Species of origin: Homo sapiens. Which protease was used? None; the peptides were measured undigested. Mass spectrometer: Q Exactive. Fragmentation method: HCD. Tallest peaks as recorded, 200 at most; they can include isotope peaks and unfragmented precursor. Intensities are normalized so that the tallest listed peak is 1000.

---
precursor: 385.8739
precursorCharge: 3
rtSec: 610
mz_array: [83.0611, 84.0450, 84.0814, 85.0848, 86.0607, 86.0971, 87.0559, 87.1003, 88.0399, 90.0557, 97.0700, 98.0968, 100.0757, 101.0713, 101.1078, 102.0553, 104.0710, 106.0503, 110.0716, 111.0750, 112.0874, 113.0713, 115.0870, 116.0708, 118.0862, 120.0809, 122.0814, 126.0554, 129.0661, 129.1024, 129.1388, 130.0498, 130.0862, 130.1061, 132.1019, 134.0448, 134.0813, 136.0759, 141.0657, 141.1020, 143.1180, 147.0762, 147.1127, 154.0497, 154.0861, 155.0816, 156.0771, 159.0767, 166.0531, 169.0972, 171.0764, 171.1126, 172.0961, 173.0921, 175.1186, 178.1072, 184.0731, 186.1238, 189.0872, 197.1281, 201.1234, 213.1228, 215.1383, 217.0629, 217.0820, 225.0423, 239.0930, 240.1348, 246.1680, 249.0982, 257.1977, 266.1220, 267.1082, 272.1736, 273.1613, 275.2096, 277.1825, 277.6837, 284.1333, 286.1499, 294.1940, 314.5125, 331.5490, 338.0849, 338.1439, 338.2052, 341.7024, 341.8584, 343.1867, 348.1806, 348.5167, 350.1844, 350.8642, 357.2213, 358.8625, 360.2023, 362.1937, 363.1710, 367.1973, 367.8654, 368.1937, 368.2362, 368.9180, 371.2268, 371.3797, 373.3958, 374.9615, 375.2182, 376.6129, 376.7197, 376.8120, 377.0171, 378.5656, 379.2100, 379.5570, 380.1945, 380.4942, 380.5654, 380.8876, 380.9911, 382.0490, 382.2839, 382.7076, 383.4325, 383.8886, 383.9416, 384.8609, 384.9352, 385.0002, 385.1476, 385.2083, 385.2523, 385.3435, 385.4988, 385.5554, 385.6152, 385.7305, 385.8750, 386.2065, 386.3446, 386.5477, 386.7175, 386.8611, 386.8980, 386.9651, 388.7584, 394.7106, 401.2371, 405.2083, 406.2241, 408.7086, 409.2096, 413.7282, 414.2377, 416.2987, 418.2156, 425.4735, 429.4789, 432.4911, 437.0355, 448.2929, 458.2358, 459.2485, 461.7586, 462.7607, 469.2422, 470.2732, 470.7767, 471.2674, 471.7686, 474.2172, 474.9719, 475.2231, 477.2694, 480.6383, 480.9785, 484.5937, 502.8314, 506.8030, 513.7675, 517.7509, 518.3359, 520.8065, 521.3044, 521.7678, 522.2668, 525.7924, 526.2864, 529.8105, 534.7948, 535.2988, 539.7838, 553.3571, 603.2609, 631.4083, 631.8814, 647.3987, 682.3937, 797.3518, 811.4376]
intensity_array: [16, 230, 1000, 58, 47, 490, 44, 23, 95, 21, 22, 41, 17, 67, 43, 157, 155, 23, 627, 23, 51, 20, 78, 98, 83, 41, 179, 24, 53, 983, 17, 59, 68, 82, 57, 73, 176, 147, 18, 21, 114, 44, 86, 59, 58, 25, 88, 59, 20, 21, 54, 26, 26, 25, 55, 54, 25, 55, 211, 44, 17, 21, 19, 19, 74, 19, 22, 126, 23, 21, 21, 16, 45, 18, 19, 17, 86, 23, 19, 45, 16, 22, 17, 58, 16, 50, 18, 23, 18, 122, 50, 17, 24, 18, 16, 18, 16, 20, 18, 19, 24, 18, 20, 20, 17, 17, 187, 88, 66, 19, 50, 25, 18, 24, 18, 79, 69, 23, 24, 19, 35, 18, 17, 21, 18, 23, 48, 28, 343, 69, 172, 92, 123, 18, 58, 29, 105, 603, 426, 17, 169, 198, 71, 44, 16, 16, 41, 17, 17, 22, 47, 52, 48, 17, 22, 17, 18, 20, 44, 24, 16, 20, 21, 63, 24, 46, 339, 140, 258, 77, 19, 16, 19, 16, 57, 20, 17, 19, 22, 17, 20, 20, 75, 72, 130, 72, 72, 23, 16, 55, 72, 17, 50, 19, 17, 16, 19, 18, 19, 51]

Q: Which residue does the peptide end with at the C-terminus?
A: Leucine or isoleucine, L/I.

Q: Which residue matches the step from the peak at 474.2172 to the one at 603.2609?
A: The two peaks differ by 129.0437; this matches glutamate (E), residue mass 129.0426.

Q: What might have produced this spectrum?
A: SEKEEHRKL [very strong]

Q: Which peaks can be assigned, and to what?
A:
84.0450,imm. E-H2O
84.0814,imm. K-NH3
85.0848,imm. K-NH3 M+1
86.0971,imm. L/I
87.1003,imm. L/I M+1
101.1078,imm. K
102.0553,imm. E
110.0716,imm. H
111.0750,imm. H M+1
112.0874,imm. R-NH3
132.1019,y1
173.0921,b3^2
189.0872,a2
217.0820,b2
277.1825,y4^2
277.6837,y4^2 M+1
341.7024,y5^2
385.8750,precursor^3
386.2065,precursor^3 M+1
406.2241,y6^2
416.2987,y3
461.7586,y7-NH3^2
470.2732,y7^2
470.7767,y7^2 M+1
474.2172,b4
525.7924,y8-H2O^2
534.7948,y8^2
535.2988,y8^2 M+1
553.3571,y4
603.2609,b5
682.3937,y5
811.4376,y6

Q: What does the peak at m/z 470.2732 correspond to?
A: The signal at m/z 470.2732 is annotated y7^2: the last 7 residues (KEEHRKL), charge 2+.